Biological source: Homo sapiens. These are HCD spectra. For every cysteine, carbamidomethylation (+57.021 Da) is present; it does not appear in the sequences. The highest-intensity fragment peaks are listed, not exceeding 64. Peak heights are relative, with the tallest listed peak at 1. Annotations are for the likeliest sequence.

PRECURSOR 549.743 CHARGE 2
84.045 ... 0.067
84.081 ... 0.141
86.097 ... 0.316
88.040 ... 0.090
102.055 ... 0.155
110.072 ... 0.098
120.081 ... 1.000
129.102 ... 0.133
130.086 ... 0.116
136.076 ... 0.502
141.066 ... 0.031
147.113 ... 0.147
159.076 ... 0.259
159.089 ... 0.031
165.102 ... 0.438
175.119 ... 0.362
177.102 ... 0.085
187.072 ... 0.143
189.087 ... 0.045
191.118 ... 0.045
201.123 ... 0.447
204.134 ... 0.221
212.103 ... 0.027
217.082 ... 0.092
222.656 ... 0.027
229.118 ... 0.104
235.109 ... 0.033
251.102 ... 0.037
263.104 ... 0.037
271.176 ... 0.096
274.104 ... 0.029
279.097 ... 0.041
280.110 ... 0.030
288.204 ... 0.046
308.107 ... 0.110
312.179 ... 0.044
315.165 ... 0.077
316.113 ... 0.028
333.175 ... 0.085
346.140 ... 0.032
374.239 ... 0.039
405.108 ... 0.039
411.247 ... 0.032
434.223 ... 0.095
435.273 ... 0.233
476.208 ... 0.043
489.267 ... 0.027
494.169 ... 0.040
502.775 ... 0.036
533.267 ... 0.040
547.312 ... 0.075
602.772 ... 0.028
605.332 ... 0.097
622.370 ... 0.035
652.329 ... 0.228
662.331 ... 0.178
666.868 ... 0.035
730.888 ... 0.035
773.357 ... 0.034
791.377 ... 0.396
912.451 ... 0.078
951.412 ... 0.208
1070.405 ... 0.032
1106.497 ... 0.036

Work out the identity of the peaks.
147.113	y(1) +K
204.134	y(2) +G
333.175	y(3) +E
434.223	y(4) +T
547.312	y(5) +L
662.331	y(6) +D
791.377	y(7) +E
951.412	y(8) +C
476.208	y(8)^2
308.107	b(2) +FC
129.102	y(1)-18
130.086	y(1)-17
315.165	y(3)-18
773.357	y(7)-18
280.110	a(2)
405.108	internal CED
84.045	imm(E-18)
84.081	imm(K-17)
86.097	imm(L/I)
88.040	imm(D)
102.055	imm(E)
120.081	imm(F)

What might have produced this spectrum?
FCEDLTEGK
Reliability: 0.99
Alternative assignments: none close

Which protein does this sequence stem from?
Geranylgeranyl pyrophosphate synthase (GGPS1, O95749), residues 204 to 212.

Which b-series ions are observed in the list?
b2.

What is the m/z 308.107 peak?
You are looking at b(2) at m/z 308.107, which corresponds to the first 2 residues (FC), charge 1+.